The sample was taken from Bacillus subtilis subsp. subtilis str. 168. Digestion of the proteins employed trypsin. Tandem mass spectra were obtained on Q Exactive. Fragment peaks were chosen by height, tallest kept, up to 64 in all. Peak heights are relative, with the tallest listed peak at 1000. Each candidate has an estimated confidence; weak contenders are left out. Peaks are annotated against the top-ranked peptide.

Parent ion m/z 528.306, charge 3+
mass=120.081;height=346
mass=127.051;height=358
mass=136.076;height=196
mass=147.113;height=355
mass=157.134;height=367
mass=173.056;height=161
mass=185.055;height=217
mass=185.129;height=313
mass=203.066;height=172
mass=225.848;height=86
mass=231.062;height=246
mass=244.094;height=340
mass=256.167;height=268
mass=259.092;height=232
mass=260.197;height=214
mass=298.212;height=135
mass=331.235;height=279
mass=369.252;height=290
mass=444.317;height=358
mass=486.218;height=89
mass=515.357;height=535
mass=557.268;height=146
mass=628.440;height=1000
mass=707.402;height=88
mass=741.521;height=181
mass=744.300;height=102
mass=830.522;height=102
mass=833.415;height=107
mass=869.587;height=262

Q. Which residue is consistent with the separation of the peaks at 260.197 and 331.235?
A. Observed difference: 71.038. Matching residue: alanine (A). Residue mass: 71.037.

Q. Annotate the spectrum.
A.
mz,ion
147.11,y1
260.20,y2
331.24,y3
444.32,y4
515.36,y5
628.44,y6
741.52,y7
869.59,y9
173.06,b2
244.09,b3
486.22,b5
157.13,internal-AL-CO
185.13,internal-AL
256.17,internal-ALA
259.09,internal-EE
298.21,internal-AII
369.25,internal-AIIA

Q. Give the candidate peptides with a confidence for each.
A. GDALEEVGAIIALALK 99%

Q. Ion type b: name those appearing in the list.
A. b2, b3 and b5.

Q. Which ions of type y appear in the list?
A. y1, y2, y3, y4, y5, y6, y7 and y9.